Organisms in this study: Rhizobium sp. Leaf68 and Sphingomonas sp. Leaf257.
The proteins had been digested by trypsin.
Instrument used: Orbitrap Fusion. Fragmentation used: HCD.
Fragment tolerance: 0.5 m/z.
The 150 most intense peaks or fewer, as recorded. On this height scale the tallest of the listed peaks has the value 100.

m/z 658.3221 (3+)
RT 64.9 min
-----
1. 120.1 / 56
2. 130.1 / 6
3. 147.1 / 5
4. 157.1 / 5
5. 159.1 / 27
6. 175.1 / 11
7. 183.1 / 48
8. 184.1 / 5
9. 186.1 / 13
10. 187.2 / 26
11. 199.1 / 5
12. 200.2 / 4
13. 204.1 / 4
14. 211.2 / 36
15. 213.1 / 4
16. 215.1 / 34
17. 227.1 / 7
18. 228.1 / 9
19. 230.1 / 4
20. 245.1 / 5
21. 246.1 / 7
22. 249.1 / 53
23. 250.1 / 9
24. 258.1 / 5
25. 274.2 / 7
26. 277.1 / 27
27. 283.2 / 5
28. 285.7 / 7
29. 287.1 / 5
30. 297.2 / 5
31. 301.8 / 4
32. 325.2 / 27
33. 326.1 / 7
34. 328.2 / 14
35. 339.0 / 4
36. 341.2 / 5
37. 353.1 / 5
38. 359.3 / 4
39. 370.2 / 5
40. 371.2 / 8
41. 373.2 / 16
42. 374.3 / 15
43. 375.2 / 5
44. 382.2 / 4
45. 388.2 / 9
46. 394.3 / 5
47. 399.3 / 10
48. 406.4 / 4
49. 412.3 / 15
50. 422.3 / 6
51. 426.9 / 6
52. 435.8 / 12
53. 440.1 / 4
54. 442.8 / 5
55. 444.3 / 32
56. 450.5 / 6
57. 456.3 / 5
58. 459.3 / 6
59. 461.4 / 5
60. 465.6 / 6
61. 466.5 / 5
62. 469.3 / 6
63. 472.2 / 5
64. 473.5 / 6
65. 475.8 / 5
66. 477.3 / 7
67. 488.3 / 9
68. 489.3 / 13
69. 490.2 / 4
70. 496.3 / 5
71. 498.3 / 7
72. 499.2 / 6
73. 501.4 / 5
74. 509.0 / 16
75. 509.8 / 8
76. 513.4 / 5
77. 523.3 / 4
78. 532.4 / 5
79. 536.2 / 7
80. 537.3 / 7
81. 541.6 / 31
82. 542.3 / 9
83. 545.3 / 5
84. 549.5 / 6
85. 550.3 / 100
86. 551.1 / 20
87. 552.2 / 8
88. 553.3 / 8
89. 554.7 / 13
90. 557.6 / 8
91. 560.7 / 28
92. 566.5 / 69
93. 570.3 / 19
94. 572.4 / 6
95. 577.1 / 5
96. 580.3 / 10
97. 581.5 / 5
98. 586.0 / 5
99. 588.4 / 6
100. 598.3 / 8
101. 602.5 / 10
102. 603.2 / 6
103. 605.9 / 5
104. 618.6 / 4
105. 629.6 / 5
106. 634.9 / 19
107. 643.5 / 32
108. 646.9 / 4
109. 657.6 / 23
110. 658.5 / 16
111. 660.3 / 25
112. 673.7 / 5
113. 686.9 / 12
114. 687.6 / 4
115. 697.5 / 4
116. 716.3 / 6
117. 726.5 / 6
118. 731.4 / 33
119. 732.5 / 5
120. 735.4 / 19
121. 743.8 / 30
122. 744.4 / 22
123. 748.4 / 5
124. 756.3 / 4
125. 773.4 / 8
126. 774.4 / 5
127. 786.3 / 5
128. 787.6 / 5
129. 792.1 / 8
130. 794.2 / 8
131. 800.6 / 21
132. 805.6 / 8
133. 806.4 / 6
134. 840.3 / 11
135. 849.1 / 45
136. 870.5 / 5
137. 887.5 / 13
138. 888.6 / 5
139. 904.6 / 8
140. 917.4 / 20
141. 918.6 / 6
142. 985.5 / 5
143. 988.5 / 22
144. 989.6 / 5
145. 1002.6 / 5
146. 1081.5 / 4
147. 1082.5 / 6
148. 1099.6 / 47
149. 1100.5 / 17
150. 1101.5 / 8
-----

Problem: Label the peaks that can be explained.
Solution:
* 120.1 = immonium F
* 159.1 = immonium W
* 175.1 = y(1)
* 228.1 = y(2)-H2O
* 246.1 = y(2)
* 249.1 = a(2)
* 277.1 = b(2)
* 444.3 = y(8) 2+
* 489.3 = y(4)
* 490.2 = y(4) isotope
* 550.3 = y(10) 2+
* 566.5 = y(15) 3+
* 602.5 = y(5)
* 643.5 = y(11) 2+
* 660.3 = a(6)
* 743.8 = y(13) 2+
* 773.4 = y(7)
* 800.6 = y(14) 2+ or b(14) 2+
* 849.1 = y(15) 2+
* 887.5 = y(8)
* 888.6 = y(8) isotope
* 1002.6 = y(9)
* 1099.6 = y(10)
* 1100.5 = y(10) isotope

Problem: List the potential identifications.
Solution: FEPLNSWPDNGNLDKAR
ID confidence: 99%

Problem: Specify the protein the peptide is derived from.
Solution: Catalase-peroxidase (katG, A0ABU5LLH5, Sphingomonas sanguinis), residues 126 to 142.